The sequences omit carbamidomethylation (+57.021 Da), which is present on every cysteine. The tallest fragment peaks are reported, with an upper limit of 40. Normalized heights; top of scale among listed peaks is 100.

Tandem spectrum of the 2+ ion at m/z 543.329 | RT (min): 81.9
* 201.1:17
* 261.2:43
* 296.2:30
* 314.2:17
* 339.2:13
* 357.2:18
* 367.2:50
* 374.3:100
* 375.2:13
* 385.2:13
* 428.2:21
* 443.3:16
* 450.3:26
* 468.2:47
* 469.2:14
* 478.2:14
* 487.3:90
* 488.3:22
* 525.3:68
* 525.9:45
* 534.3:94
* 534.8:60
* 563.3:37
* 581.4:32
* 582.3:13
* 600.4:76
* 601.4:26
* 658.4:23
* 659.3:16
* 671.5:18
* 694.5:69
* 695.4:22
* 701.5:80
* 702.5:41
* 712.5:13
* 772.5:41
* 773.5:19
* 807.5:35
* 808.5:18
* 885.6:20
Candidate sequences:
#1 LAVTTATAPLK 90%
PTMs: none
Backbone bonds with an ion: 4 of 10
Source protein: Uncharacterized protein (AB1Y20_010607, A0AB34IRJ4)
Location: 140-150
Marked peaks: y3-H2O (339.2); y3 (357.2); b4-H2O (367.2); b4 (385.2); y4 (428.2); parent-H2O(2+) (534.3); y6 (600.4); y6 iso1 (601.4); b7 (658.4); y7 (701.5); y7 iso1 (702.5)

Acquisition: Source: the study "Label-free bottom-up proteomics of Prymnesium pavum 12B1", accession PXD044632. Taxonomy: Prymnesium parvum. Recorded for this sample: strain: 12B1; material: lyophilized cell pellet; extract: tryptic peptides (urea/SDS lysate). Protein digestion was performed with trypsin. Instrument: Orbitrap Fusion, CID. Fragment masses are of low resolution, good to about 0.5 m/z.